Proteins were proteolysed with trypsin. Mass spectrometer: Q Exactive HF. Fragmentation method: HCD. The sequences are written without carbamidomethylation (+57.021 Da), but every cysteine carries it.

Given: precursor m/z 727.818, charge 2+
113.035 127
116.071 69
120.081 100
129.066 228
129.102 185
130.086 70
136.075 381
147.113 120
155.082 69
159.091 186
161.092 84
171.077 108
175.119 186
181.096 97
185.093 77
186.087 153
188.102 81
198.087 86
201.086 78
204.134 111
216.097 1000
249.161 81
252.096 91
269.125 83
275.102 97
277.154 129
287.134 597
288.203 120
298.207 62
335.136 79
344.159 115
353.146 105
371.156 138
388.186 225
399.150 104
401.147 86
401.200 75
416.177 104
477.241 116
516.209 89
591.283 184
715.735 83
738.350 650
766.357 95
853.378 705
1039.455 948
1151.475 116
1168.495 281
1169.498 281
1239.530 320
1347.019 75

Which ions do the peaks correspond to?
175.119 (y1 +R), 477.241 (y4 +TNS), 591.283 (y5 +N), 738.350 (y6 +F), 853.378 (y7 +D), 1039.455 (y8 +W), 1168.495 (y9 +E), 1239.530 (y10 +A), 216.097 (b2 +TN), 287.134 (b3 +A), 416.177 (b4 +E), 1151.475 (y9-NH3), 198.087 (b2-H2O), 269.125 (b3-H2O), 399.150 (b4-NH3), 188.102 (a2), 186.087 (internal-NA), 201.086 (internal-AE), 120.081 (F immonium), 159.091 (W immonium), 1169.498 (y9 13C)

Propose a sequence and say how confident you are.
  TNAEWDFNTNSR (99%)

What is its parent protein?
Carbamoyl phosphate synthase small chain, chloroplastic (CARA, Q9LVW7, Arabidopsis thaliana), residues 226 to 237; number of other genes with the same peptide: 2.